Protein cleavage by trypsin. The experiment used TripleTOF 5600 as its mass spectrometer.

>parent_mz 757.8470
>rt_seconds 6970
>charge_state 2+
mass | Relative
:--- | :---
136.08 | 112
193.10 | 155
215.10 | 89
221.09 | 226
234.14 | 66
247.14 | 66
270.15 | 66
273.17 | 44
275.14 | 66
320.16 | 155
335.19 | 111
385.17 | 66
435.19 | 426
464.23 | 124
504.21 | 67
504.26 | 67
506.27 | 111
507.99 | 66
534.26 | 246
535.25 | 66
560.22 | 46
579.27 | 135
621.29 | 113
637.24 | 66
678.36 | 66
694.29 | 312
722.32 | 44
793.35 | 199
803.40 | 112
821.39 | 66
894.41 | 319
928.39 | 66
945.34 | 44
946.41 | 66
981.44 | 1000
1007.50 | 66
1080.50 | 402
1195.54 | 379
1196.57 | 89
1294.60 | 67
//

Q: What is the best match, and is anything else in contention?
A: GYVDVSTVDDETSK
How sure: confident, 99%

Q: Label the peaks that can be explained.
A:
m/z 335.19: y3+ +TSK
m/z 464.23: y4+ +E
m/z 579.27: y5+ +D
m/z 694.29: y6+ +D
m/z 793.35: y7+ +V
m/z 894.41: y8+ +T
m/z 981.44: y9+ +S
m/z 1080.50: y10+ +V
m/z 1195.54: y11+ +D
m/z 1294.60: y12+ +V
m/z 221.09: b2+ +GY
m/z 320.16: b3+ +V
m/z 435.19: b4+ +D
m/z 534.26: b5+ +V
m/z 621.29: b6+ +S
m/z 821.39: b8+ +TV
m/z 803.40: b8-H2O+
m/z 193.10: a2+
m/z 215.10: internal VD
m/z 136.08: imm Y